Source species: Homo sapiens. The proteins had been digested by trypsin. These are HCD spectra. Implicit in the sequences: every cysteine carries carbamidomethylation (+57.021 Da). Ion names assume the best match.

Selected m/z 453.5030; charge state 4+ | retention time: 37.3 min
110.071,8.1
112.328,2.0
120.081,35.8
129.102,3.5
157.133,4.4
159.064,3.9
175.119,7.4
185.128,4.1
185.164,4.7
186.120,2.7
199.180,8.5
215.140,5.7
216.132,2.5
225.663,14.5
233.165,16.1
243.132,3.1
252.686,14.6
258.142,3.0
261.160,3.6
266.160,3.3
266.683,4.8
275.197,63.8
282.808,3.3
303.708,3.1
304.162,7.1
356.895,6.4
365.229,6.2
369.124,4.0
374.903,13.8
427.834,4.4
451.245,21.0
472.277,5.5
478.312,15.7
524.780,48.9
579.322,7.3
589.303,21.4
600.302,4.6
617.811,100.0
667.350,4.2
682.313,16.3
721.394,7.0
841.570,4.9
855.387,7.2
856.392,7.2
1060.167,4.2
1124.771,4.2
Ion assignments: {"y1": 175.119, "y2": 304.162, "y4": 589.303, "y7++": 451.245, "y8++": 524.780, "y10++": 617.811, "y11++": 667.350, "b2": 266.160, "b3": 365.229, "b4": 478.312, "Imm-H": 110.071, "Imm-F": 120.081}
Proposed peptide: HKVLVGEFAQIREER (99%)
Elemental formula: C80H131N25O23 | Calculated monoisotopic mass: 1809.9850 Da | Bonds covered: 9 of 14 | Protein: Dynein regulatory complex protein 10 (IQCD, Q96DY2) | Protein positions: 369-383 | Protein's organism: Homo sapiens | Order taken from the database: H1-K2, G6-E7, A9-I11, R12-E13